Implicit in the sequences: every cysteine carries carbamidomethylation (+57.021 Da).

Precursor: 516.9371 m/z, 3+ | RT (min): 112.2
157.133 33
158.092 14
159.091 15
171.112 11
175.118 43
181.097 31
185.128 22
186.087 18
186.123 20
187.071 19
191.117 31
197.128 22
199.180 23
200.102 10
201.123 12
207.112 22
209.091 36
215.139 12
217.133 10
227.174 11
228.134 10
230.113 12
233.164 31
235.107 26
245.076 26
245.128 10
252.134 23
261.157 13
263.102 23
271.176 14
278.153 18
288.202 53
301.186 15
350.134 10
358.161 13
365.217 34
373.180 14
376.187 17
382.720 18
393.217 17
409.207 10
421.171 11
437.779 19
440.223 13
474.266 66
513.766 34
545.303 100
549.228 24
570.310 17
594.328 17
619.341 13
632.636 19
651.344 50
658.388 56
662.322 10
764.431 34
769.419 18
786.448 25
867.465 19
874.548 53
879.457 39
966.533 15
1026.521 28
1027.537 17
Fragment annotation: 175.118 = y_1; 288.202 = y_2; 474.266 = y_4; 545.303 = y_5; 658.388 = y_6; 786.448 = y_7; 235.107 = b_2; 350.134 = b_3; 421.171 = b_4; 549.228 = b_5; 158.092 = y_1-NH3; 271.176 = y_2-NH3; 769.419 = y_7-NH3; 207.112 = a_2
Proposed peptide: FSDAQLTQLAGELR
Est. probability: 99%
Mods: none
Error: -3.2 ppm
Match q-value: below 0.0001

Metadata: The study's record names Alteromonas macleodii and Ruegeria pomeroyi DSS-3. Sample conditions: strain: DSS-3; material: cells; medium: acetate. Enzyme: trypsin. What were the spectra measured on? Orbitrap Fusion.